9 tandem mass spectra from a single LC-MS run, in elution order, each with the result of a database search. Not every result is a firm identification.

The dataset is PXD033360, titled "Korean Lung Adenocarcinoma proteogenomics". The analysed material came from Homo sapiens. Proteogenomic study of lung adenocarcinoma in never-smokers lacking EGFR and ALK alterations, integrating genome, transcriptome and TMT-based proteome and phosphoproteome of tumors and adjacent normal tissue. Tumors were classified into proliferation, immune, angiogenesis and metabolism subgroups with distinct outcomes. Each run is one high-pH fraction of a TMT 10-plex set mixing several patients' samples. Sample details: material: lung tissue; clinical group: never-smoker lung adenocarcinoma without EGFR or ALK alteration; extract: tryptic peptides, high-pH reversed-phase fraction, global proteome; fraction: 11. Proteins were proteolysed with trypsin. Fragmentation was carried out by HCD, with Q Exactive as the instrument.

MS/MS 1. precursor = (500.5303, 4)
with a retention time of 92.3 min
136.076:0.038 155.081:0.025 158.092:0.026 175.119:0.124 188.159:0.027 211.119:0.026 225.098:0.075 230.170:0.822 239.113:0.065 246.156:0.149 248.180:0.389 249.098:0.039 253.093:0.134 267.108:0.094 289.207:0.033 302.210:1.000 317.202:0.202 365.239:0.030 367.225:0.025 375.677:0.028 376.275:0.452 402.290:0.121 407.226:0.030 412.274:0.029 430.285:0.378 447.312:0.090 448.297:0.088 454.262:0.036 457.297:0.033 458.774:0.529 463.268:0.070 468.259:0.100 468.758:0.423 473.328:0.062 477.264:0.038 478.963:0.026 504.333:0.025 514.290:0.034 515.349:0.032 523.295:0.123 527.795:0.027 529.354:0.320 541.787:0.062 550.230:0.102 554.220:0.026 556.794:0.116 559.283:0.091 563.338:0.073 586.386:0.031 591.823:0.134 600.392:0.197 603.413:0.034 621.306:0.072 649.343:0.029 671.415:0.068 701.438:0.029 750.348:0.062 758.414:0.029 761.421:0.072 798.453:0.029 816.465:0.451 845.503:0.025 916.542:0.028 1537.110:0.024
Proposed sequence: [TMT6plex]-SIVATDHEPTDARK[TMT6plex] with an M+1 precursor 99%
Monoisotopic mass: 1997.0947 Da; Species: Homo sapiens; Observed mass: 1998.092 Da (M+1 peak)
What each peak is: 225.098 (DH-CO internal), 230.170 (whole tag), 239.113 (HE-CO internal), 249.098 (HE-H2O internal), 253.093 (DH internal), 267.108 (HE internal), 289.207 (a1+), 302.210 (y3++), 317.202 (b1+), 376.275 (y1+), 402.290 (a2+), 412.274 (b2-H2O+), 430.285 (b2+), 458.774 (y6++), 468.259 (b7-H2O++), 468.758 (b7-H2O++ 13C), 477.264 (b7++), 514.290 (y7-H2O++), 515.349 (y2-NH3+), 523.295 (y7++), 529.354 (b3+), 541.787 (b8++), 586.386 (y3-NH3+), 591.823 (y8++), 600.392 (b4+), 603.413 (y3+), 649.343 (y9++), 701.438 (b5+), 798.453 (b6-H2O+), 816.465 (b6+), 916.542 (y6+)

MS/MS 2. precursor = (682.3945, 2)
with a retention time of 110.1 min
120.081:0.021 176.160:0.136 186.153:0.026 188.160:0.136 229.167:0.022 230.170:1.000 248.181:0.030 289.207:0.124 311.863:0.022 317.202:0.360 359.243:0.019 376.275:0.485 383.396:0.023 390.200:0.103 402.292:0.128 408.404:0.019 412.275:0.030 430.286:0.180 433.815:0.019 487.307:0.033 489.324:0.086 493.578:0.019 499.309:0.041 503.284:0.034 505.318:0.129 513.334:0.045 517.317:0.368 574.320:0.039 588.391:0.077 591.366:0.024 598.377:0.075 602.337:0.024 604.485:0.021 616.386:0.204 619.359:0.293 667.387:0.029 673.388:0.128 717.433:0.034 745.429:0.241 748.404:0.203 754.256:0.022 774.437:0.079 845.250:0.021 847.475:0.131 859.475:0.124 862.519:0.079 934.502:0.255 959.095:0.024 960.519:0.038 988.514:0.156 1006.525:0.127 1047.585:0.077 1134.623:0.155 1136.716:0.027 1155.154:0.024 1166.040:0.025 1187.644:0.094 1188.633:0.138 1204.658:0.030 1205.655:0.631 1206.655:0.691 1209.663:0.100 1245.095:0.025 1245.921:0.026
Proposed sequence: [TMT6plex]-SLSVENEK[TMT6plex] 99%
Monoisotopic mass: 1362.7760 Da; Species: Homo sapiens; Observed mass: 1362.774 Da
What each peak is: 230.170 (whole tag), 289.207 (a1+), 317.202 (b1+), 376.275 (y1+), 402.292 (a2+), 412.275 (b2-H2O+), 430.286 (b2+), 487.307 (y2-H2O+), 489.324 (a3+), 499.309 (b3-H2O+), 505.318 (y2+), 517.317 (b3+), 588.391 (a4+), 598.377 (b4-H2O+), 602.337 (y3-NH3+), 616.386 (b4+), 619.359 (y3+), 673.388 (p-H2O++), 717.433 (a5+), 745.429 (b5+), 748.404 (y4+), 847.475 (y5+), 859.475 (b6+), 934.502 (y6+), 960.519 (a7+), 988.514 (b7+), 1047.585 (y7+)

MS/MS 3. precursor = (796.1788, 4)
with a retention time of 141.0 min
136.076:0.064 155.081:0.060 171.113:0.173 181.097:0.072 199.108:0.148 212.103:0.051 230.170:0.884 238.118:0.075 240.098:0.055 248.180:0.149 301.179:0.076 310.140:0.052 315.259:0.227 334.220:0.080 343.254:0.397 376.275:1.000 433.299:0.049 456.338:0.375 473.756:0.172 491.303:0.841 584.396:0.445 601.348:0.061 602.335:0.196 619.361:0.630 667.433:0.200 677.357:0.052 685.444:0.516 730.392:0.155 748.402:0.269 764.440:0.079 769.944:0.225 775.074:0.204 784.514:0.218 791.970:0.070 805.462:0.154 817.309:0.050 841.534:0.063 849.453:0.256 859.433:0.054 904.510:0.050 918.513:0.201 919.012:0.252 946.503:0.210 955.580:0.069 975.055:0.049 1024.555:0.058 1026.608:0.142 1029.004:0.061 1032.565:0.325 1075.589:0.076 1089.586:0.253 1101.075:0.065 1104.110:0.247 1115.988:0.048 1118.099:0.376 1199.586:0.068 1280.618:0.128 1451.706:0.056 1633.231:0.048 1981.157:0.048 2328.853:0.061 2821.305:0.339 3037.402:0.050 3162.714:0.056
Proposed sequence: [TMT6plex]-IIQTVGGGAVQERAPELDGGGPTEQDK[TMT6plex] with an M+1 precursor 99%
Monoisotopic mass: 3179.6828 Da; Species: Homo sapiens; Observed mass: 3180.686 Da (M+1 peak)
What each peak is: 155.081 (GP internal), 171.113 (AV internal), 181.097 (PT-H2O internal), 199.108 (PT internal), 212.103 (GGP internal), 230.170 (whole tag), 301.179 (y3-H2O++), 315.259 (a1+), 343.254 (b1+), 376.275 (y1+), 456.338 (b2+), 473.756 (y6++), 491.303 (y2+), 584.396 (b3+), 601.348 (y3-H2O+), 602.335 (y3-NH3+), 619.361 (y3+), 667.433 (b4-H2O+), 685.444 (b4+), 730.392 (y4-H2O+), 748.402 (y4+), 769.944 (b13++), 784.514 (b5+), 805.462 (b14++), 841.534 (b6+), 849.453 (y5+), 918.513 (b16++), 919.012 (b16++ 13C), 946.503 (y6+), 955.580 (b8+), 975.055 (b17++), 1026.608 (b9+), 1032.565 (b18++), 1089.586 (b20++), 1118.099 (b21++)

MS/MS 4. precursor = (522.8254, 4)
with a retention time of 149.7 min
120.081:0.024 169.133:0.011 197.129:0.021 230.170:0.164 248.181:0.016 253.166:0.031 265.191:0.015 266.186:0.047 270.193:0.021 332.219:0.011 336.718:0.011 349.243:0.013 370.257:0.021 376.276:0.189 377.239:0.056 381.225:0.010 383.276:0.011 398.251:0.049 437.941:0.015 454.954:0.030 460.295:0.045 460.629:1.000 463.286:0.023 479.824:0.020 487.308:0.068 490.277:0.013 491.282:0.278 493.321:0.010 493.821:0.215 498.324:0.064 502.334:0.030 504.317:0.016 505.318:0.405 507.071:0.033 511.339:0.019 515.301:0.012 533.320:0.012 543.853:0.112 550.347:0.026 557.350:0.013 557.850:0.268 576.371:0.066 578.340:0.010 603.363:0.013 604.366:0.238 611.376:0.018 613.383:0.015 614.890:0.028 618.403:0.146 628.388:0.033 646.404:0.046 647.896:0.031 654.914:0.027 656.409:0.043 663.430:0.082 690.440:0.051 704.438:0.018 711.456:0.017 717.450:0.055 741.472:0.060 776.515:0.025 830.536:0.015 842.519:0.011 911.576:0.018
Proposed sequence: no confident match
Observed mass: 2087.272 Da

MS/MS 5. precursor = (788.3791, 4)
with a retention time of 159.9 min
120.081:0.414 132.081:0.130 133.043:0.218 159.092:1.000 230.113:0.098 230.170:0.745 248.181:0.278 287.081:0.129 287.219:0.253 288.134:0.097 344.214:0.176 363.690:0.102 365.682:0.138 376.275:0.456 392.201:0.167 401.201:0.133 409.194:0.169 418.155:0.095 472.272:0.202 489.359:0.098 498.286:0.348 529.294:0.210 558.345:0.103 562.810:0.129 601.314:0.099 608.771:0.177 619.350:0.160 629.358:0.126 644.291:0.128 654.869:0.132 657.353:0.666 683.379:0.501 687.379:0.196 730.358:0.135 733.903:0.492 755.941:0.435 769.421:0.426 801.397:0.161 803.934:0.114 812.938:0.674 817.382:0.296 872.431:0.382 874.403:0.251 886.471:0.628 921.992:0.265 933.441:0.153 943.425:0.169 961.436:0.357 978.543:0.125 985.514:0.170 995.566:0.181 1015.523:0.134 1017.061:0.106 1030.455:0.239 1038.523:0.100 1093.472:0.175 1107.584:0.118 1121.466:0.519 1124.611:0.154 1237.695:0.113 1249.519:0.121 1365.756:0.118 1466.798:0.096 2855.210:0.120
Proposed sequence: [TMT6plex]-NQGQC[Carbamidomethyl]GSC[Carbamidomethyl]WAFSATGALEGQMFRK[TMT6plex] with an M+1 precursor 90%
Monoisotopic mass: 3148.5047 Da; Species: Homo sapiens; Observed mass: 3149.487 Da (M+1 peak)
What each peak is: 120.081 (immonium F), 133.043 (immonium C(cam)), 159.092 (immonium W), 230.113 (ATG internal), 230.170 (whole tag), 344.214 (b1+), 376.275 (y1+), 418.155 (C[Carbamidomethyl]WA internal), 472.272 (b2+), 498.286 (y6++), 529.294 (b3+), 562.810 (y7++), 619.350 (y8++), 629.358 (a4+), 654.869 (y9++), 657.353 (b4+), 683.379 (y10++), 733.903 (y11++), 769.421 (y12++), 803.934 (y13-H2O++), 812.938 (y13++), 817.382 (b5+), 874.403 (b6+), 886.471 (y14++), 921.992 (y15++), 933.441 (a7+), 943.425 (b7-H2O+), 961.436 (b7+), 978.543 (y6-NH3+), 995.566 (y6+), 1093.472 (a8+), 1107.584 (y7-NH3+), 1121.466 (b8+), 1124.611 (y7+), 1237.695 (y8+), 1365.756 (y10+), 1466.798 (y11+)

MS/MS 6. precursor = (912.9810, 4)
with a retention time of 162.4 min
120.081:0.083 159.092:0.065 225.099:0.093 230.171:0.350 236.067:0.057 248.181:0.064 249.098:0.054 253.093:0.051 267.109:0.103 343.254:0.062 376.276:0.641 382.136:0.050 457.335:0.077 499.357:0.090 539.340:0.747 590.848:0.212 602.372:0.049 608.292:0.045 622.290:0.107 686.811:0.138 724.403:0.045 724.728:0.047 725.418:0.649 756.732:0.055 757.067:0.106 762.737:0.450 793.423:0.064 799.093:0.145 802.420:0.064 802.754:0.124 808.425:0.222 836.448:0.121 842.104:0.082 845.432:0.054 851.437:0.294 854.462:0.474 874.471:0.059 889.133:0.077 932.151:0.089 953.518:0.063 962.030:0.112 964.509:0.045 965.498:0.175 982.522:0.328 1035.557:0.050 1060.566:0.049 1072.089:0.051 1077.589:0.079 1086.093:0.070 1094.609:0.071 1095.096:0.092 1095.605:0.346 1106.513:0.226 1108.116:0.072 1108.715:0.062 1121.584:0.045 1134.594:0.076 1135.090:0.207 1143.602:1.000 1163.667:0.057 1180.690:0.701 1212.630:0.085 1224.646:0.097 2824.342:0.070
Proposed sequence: [TMT6plex]-LRPEVLQDLRENTEFTDHELQEWYK[TMT6plex] with an M+2 precursor 99%
Monoisotopic mass: 3645.8833 Da; Species: Homo sapiens; Observed mass: 3647.895 Da (M+2 peak)
What each peak is: 120.081 (immonium F), 159.092 (immonium W), 225.099 (DH-CO internal), 230.171 (whole tag), 249.098 (HE-H2O internal), 253.093 (DH internal), 267.109 (HE internal), 343.254 (b1+), 376.276 (y1+), 382.136 (DHE internal), 499.357 (b2+), 539.340 (y2+), 590.848 (b8++), 725.418 (y3+), 762.737 (b17+++), 808.425 (b18+++), 836.448 (y4-H2O+), 851.437 (b19+++), 854.462 (y4+), 889.133 (b20+++), 953.518 (b14-NH3++), 962.030 (b14++), 964.509 (y5-H2O+), 965.498 (y5-NH3+), 982.522 (y5+), 1035.557 (b15++), 1077.589 (y6-H2O+), 1086.093 (b16++), 1095.605 (y6+), 1134.594 (b17-H2O++), 1135.090 (b17-NH3++), 1143.602 (b17++), 1163.667 (b8-NH3+), 1180.690 (b8+), 1224.646 (y7+)

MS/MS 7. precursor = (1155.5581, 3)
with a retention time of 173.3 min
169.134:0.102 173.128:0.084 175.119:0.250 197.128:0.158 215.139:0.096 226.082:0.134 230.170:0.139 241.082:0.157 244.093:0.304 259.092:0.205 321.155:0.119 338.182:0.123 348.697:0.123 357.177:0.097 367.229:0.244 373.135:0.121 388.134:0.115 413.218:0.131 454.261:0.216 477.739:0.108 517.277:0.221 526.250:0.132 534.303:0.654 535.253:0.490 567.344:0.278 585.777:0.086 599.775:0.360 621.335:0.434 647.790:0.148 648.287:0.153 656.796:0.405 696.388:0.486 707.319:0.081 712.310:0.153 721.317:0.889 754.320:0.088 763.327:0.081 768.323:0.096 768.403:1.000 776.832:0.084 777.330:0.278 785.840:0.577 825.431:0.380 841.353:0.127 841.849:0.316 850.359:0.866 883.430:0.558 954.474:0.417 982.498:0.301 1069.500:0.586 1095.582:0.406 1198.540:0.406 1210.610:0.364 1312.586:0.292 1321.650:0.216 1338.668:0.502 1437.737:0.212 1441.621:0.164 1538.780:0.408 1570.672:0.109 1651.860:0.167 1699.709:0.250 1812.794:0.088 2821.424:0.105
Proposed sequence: [TMT6plex]-HSLEEEDENEEEILTVQDLVDFSPVYR with an M+1 precursor 99%
Monoisotopic mass: 3462.6517 Da; Species: Homo sapiens; Observed mass: 3463.652 Da (M+1 peak)
What each peak is: 169.134 (PV-CO internal), 175.119 (y1+), 197.128 (PV internal), 215.139 (LT internal), 226.082 (EN-H2O internal), 230.170 (whole tag), 241.082 (EE-H2O internal), 244.093 (EN internal), 259.092 (EE internal), 321.155 (y2-NH3+), 338.182 (y2+), 348.697 (b4++), 357.177 (QDL internal), 367.229 (b1+), 373.135 (ENE internal), 388.134 (EEE internal), 413.218 (b5++), 454.261 (b2+), 477.739 (b6++), 517.277 (y4-NH3+), 526.250 (b7-H2O++), 534.303 (y4+), 535.253 (b7++), 567.344 (b3+), 599.775 (b8++), 621.335 (y5+), 647.790 (b9-H2O++), 648.287 (b9-NH3++), 656.796 (b9++), 696.388 (b4+), 712.310 (b10-H2O++), 721.317 (b10++), 768.403 (y6+), 776.832 (b11-H2O++), 777.330 (b11-NH3++), 785.840 (b11++), 825.431 (b5+), 841.353 (b12-H2O++), 841.849 (b12-NH3++), 850.359 (b12++), 883.430 (y7+), 954.474 (b6+), 982.498 (y8+), 1069.500 (b7+), 1095.582 (y9+), 1198.540 (b8+), 1210.610 (y10+), 1312.586 (b9+), 1321.650 (y11-NH3+), 1338.668 (y11+), 1437.737 (y12+), 1441.621 (b10+), 1538.780 (y13+), 1570.672 (b11+), 1651.860 (y14+), 1699.709 (b12+), 1812.794 (b13+)

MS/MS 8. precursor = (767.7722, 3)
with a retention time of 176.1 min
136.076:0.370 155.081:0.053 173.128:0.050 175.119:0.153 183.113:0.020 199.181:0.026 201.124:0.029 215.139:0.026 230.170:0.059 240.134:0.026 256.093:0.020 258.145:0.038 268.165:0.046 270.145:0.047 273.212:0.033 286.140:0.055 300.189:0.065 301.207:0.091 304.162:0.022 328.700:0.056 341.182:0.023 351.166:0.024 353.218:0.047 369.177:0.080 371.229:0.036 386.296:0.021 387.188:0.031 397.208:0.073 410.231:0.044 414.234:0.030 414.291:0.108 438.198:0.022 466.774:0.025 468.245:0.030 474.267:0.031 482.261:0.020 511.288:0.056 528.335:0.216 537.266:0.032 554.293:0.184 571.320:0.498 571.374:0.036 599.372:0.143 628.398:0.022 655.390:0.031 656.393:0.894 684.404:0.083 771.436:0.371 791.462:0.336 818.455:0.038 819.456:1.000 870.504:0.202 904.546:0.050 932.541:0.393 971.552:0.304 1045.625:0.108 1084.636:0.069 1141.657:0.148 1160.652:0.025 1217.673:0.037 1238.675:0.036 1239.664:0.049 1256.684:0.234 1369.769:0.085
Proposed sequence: [TMT6plex]-ALNAGYILN[Deamidated]GLTVSIPGLER 99%
Monoisotopic mass: 2300.2943 Da; Species: Homo sapiens; Observed mass: 2300.295 Da
What each peak is: 136.076 (immonium Y), 155.081 (PG internal), 173.128 (TV-CO internal), 175.119 (y1+), 183.113 (TV-H2O internal), 201.124 (TV internal), 215.139 (LT internal), 230.170 (whole tag), 268.165 (IPG internal), 273.212 (a1+), 286.140 (LN[Deamidated]G internal), 300.189 (VSI internal), 301.207 (b1+), 304.162 (y2+), 371.229 (GLTV internal), 386.296 (a2+), 387.188 (N[Deamidated]GLT internal), 397.208 (PGLE internal), 414.291 (b2+), 474.267 (y4+), 528.335 (b3+), 554.293 (y5-NH3+), 571.320 (y5+), 571.374 (a4+), 599.372 (b4+), 628.398 (a5+), 656.393 (b5+), 684.404 (y6+), 771.436 (y7+), 791.462 (a6+), 819.456 (b6+), 870.504 (y8+), 904.546 (a7+), 932.541 (b7+), 971.552 (y9+), 1045.625 (b8+), 1084.636 (y10+), 1141.657 (y11+), 1160.652 (b9+), 1217.673 (b10+), 1238.675 (y12-H2O+), 1239.664 (y12-NH3+), 1256.684 (y12+), 1369.769 (y13+)

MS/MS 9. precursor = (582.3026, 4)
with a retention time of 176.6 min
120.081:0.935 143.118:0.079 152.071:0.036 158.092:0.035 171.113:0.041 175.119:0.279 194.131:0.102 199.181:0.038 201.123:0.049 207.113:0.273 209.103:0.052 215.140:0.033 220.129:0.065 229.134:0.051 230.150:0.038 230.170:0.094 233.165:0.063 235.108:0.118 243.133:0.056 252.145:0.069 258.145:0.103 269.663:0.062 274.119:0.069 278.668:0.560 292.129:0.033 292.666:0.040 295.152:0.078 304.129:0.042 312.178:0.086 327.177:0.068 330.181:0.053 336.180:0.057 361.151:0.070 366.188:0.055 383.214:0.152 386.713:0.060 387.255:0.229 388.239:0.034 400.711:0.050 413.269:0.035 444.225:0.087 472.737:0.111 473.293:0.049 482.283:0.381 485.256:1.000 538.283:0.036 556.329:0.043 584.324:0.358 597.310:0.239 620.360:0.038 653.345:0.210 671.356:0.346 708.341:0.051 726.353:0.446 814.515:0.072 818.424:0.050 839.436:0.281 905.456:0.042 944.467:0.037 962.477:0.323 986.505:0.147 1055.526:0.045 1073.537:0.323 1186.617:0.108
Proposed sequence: [TMT6plex]-GM[Oxidation]DVSFSGILSFIEDVAHR with an M+1 precursor 99%
Monoisotopic mass: 2324.1674 Da; Species: Homo sapiens; Observed mass: 2325.181 Da (M+1 peak)
What each peak is: 120.081 (immonium F), 158.092 (y1-NH3+), 175.119 (y1+), 230.170 (whole tag), 258.145 (SGI internal), 274.119 (FSG-H2O internal), 292.129 (FSG internal), 295.152 (y2-NH3+), 312.178 (y2+), 366.188 (y3-NH3+), 383.214 (y3+), 482.283 (y4+), 485.256 (b3-CH4SO+), 584.324 (b4-CH4SO+), 597.310 (y5+), 671.356 (b5-CH4SO+), 708.341 (y6-H2O+), 726.353 (y6+), 818.424 (b6-CH4SO+), 839.436 (y7+), 905.456 (b7-CH4SO+), 962.477 (b8-CH4SO+), 986.505 (y8+), 1055.526 (y9-H2O+), 1073.537 (y9+), 1186.617 (y10+)